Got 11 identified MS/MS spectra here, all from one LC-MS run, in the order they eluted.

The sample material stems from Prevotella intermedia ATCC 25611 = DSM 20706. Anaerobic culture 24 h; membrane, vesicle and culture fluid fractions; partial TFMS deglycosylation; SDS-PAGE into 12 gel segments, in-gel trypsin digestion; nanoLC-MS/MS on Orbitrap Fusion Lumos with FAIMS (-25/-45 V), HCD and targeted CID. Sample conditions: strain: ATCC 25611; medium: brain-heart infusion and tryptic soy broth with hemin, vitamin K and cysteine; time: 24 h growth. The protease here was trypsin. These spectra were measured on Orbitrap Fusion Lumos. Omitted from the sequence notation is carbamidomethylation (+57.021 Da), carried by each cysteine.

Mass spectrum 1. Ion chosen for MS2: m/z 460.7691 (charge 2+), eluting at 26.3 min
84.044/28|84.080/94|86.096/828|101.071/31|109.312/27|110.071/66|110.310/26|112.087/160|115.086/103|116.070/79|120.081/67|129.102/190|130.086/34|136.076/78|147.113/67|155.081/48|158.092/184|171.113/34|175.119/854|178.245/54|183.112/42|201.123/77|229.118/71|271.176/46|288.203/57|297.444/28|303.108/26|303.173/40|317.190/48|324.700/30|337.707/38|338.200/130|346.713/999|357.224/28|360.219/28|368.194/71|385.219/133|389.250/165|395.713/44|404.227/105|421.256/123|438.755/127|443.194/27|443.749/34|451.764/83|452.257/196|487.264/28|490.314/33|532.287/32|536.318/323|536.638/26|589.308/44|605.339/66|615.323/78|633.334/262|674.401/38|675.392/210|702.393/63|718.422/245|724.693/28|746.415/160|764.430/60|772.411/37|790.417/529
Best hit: LDRFTIR (confidence 99%)
Monoisotopic mass: 919.5240 Da | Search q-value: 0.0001 | Precursor neutral mass: 919.524 Da
Ion assignments:
86.096  imm L/I
112.087  imm R-NH3
120.081  imm F
158.092  y1-NH3
175.119  y1
201.123  a2
229.118  b2
271.176  y2-NH3
288.203  y2
337.707  y5-H2O^2+
338.200  y5-NH3^2+
346.713  y5^2+
357.224  a3
368.194  b3-NH3
385.219  b3
389.250  y3
395.713  y6-NH3^2+
404.227  y6^2+
451.764  parent-H2O^2+
452.257  parent-NH3^2+
532.287  b4
536.318  y4
605.339  a5
615.323  b5-H2O
633.334  b5
675.392  y5-NH3
718.422  a6
746.415  b6
790.417  y6-NH3

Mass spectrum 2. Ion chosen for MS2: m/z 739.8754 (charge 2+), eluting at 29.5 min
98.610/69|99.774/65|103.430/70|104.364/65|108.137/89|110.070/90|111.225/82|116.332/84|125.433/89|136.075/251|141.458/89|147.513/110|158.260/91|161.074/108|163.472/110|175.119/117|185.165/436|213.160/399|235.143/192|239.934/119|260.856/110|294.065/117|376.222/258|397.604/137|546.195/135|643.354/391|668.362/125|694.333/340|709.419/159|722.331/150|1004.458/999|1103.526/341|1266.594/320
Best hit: IVYVSCNPATQAR (confidence 90%)
Monoisotopic mass: 1477.7347 Da | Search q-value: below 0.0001 | Precursor neutral mass: 1477.736 Da
Ion assignments:
136.075  imm Y
175.119  y1
185.165  a2
213.160  b2
376.222  b3
643.354  y6
1004.458  y9
1103.526  y10
1266.594  y11

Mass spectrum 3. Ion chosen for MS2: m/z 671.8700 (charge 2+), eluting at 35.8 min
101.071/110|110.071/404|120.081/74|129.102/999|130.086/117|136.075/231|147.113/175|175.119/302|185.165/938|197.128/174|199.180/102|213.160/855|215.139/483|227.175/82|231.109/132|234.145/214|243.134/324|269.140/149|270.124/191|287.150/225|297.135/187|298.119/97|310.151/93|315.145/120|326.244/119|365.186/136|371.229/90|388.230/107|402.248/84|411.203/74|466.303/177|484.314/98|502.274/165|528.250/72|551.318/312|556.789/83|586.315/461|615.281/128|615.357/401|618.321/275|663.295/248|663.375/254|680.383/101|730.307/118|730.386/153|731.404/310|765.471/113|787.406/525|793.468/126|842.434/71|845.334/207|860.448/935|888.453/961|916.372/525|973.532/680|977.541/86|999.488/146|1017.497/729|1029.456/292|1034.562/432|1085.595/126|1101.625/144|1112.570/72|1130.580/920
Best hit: VILETGDLNNVR (confidence 99%)
Monoisotopic mass: 1341.7252 Da | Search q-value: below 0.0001 | Precursor neutral mass: 1341.725 Da
Ion assignments:
175.119  y1
185.165  a2
213.160  b2
326.244  b3
388.230  y3
502.274  y4
556.789  y10-H2O^2+
615.357  y5
730.386  y6
787.406  y7
888.453  y8
999.488  y9-H2O
1017.497  y9
1112.570  y10-H2O
1130.580  y10
Further peaks fit a co-eluting peptide: QWIADDSYMSK, 2+, precursor 672.30. Ions: y1 147.113, y2 234.145, b2 315.145, y3 365.186, y4 528.250, y5 615.281, y6 730.307, y7 845.334, y8 916.372, y9 1029.456

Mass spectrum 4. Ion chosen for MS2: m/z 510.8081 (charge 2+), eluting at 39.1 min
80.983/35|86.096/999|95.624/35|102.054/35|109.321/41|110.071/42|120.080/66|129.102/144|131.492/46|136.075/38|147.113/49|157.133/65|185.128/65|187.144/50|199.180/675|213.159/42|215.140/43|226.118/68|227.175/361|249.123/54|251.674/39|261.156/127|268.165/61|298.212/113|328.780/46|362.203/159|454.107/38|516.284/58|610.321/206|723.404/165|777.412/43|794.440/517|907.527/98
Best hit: ILALTFTNK (confidence 99%)
Monoisotopic mass: 1019.6015 Da | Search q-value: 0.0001 | Precursor neutral mass: 1019.602 Da
Ion assignments:
86.096  imm L/I
120.080  imm F
129.102  y1-H2O
147.113  y1
157.133  LA-CO internal
185.128  LA internal
187.144  LT-CO internal
199.180  a2
215.140  LT internal
227.175  b2
249.123  TF internal
261.156  y2
298.212  b3
362.203  y3
610.321  y5
723.404  y6
777.412  y7-NH3
794.440  y7
907.527  y8

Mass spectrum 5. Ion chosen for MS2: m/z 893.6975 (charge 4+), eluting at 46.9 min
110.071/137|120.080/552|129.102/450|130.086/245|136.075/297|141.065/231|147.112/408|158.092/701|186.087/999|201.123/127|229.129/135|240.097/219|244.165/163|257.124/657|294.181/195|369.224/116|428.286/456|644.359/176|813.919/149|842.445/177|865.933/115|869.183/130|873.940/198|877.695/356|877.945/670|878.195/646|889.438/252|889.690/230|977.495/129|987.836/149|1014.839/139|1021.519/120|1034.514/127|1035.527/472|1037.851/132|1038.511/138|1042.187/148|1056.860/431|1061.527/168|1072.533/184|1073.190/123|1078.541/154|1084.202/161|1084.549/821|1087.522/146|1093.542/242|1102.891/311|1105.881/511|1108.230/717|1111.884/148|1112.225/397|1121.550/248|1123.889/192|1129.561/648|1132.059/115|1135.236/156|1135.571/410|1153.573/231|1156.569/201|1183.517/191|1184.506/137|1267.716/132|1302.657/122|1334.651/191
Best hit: NAAFGSTVRPYSAEELRM(ox)LQTYIDRGYATFK (confidence 90%)
Monoisotopic mass: 3570.7566 Da | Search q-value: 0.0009 | Precursor neutral mass: 3570.761 Da
Ion assignments:
120.080  imm F
129.102  y1-H2O
130.086  y1-NH3
136.075  imm Y
147.112  y1
158.092  a2
186.087  b2
229.129  a3
240.097  b3-NH3
257.124  b3
294.181  y2
842.445  y7
877.695  parent-CH4SO^4+
877.945  parent-CH4SO^4+ M+1
878.195  parent-CH4SO^4+ M+2
889.438  parent-NH3^4+
889.690  parent-NH3^4+ M+1
1037.851  y26^3+
1056.860  y27^3+
1105.881  y28^3+
1129.561  y29^3+

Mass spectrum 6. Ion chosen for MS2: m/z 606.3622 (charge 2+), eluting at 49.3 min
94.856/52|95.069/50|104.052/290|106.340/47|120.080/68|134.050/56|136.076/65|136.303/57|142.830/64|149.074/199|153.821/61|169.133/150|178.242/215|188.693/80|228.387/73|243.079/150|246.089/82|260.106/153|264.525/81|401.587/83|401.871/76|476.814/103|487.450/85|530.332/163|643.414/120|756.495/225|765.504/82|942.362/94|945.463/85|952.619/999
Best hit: MQPVLLEIIR (confidence 90%)
Monoisotopic mass: 1210.7108 Da | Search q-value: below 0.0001 | Precursor neutral mass: 1210.710 Da
Ion assignments:
104.052  imm M
243.079  b2-NH3
260.106  b2
476.814  y8^2+
530.332  y4
643.414  y5
756.495  y6
952.619  y8

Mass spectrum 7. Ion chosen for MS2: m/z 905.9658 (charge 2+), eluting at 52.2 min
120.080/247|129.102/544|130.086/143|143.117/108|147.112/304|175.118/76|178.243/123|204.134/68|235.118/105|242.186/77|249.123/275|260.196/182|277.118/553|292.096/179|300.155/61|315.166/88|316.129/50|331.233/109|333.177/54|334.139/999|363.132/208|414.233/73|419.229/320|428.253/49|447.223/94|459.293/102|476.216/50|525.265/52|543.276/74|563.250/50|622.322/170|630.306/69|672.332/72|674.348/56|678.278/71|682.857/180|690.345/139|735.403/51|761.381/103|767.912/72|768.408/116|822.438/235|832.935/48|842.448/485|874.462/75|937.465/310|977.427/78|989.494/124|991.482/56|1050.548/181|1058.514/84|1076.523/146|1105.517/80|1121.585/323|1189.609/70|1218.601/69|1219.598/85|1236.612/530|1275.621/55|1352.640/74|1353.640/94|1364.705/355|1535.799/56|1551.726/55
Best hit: KDVDGVFLSKM(ox)ELEGK (confidence 90%)
Monoisotopic mass: 1809.9183 Da | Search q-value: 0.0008 | Precursor neutral mass: 1809.917 Da
Ion assignments:
120.080  imm F
129.102  y1-H2O
130.086  y1-NH3
147.112  y1
204.134  y2
300.155  LEG internal
315.166  y3-H2O
333.177  y3
428.253  y4-H2O
761.381  b7
874.462  b8
937.465  y8
1050.548  y9
1219.598  b11-NH3

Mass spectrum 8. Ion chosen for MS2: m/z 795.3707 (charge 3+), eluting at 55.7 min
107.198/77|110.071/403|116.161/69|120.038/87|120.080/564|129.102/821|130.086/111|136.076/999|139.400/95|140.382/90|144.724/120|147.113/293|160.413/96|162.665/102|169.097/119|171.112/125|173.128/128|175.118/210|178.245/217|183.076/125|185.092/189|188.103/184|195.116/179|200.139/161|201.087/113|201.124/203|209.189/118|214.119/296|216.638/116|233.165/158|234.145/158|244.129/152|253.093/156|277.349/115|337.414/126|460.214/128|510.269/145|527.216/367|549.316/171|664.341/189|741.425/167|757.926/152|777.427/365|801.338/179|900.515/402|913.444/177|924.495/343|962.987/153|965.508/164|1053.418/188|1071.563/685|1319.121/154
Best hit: DHGGKDGEAADIM(ox)FFIDNIFR (confidence 90%)
Monoisotopic mass: 2383.0903 Da | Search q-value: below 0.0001 | Precursor neutral mass: 2383.090 Da
Ion assignments:
110.071  imm H
120.080  imm F
175.118  y1
253.093  b2
527.216  b11^2+
549.316  y4
664.341  y5
777.427  y6
924.495  y7
1053.418  b11
1071.563  y8

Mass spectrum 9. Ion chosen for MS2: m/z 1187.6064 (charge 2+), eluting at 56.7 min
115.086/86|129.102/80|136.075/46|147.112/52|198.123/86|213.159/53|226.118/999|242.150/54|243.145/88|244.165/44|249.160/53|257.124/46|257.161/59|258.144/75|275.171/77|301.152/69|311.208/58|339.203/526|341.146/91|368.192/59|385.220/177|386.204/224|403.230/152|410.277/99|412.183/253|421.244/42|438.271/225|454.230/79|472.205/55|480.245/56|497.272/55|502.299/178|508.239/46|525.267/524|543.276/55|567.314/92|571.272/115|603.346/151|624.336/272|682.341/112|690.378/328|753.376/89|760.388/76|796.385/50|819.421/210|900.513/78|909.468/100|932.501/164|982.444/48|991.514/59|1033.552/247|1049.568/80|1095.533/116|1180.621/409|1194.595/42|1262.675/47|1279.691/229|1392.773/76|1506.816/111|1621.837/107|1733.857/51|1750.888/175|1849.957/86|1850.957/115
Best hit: ADPQLVEDNLVFTLESTVQQK (confidence 99%)
Monoisotopic mass: 2373.2064 Da | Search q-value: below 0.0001 | Precursor neutral mass: 2373.198 Da
Ion assignments:
129.102  y1-H2O
147.112  y1
198.123  PQ-CO internal
213.159  LV internal
226.118  PQ internal
242.150  QL internal
257.124  QQ internal
257.161  y2-H2O
258.144  y2-NH3
275.171  y2
339.203  PQL internal
341.146  DPQ internal
385.220  y3-H2O
386.204  y3-NH3
403.230  y3
412.183  b4
438.271  PQLV internal
454.230  DPQL internal
472.205  EDNL internal
497.272  a5
502.299  y4
508.239  b5-NH3
525.267  b5
567.314  PQLVE internal
603.346  y5
624.336  b6
682.341  PQLVED internal
690.378  y6
753.376  b7
819.421  y7
932.501  y8
982.444  b9
1033.552  y9
1095.533  b10
1180.621  y10
1194.595  b11
1279.691  y11
1392.773  y12
1506.816  y13
1621.837  y14
1733.857  y15-NH3
1750.888  y15
1849.957  y16
1850.957  y16 M+1

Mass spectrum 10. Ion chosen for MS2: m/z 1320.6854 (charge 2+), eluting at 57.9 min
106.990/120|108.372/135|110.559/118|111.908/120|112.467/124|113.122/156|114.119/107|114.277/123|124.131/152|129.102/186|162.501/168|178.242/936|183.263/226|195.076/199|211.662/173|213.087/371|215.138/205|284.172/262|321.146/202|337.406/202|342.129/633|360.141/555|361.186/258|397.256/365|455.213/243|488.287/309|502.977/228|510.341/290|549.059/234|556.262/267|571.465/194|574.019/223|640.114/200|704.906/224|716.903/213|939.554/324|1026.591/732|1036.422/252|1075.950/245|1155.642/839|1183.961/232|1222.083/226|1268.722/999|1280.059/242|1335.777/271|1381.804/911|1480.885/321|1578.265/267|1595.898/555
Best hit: ETEITDENLDVILESGVSSVLLHK (confidence 90%)
Monoisotopic mass: 2639.3542 Da | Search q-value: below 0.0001 | Precursor neutral mass: 2639.356 Da
Ion assignments:
129.102  y1-H2O
213.087  b2-H2O
215.138  IT internal
284.172  y2
342.129  b3-H2O
360.141  b3
397.256  y3
455.213  b4-H2O
510.341  y4
556.262  b5-H2O
939.554  y9
1026.591  y10
1155.642  y11
1268.722  y12
1381.804  y13
1480.885  y14
1595.898  y15

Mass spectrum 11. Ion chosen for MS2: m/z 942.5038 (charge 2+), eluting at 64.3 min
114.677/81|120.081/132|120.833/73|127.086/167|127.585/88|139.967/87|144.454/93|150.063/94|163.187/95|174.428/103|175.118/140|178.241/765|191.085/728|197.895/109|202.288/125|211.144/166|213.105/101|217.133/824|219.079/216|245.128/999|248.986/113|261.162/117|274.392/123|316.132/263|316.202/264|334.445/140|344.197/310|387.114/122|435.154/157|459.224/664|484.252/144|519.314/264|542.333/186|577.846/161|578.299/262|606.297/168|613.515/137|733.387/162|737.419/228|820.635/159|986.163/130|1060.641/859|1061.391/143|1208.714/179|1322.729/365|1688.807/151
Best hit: M(ox)APFVDFPIIFASALTK (confidence 90%)
Monoisotopic mass: 1882.9903 Da | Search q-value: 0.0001 | Precursor neutral mass: 1882.993 Da
Ion assignments:
120.081  imm F
191.085  a2
219.079  b2
316.132  b3
344.197  PFV internal
459.224  PFVD internal
519.314  y5
542.333  PIIFA internal
737.419  y7
1060.641  y10
1322.729  y12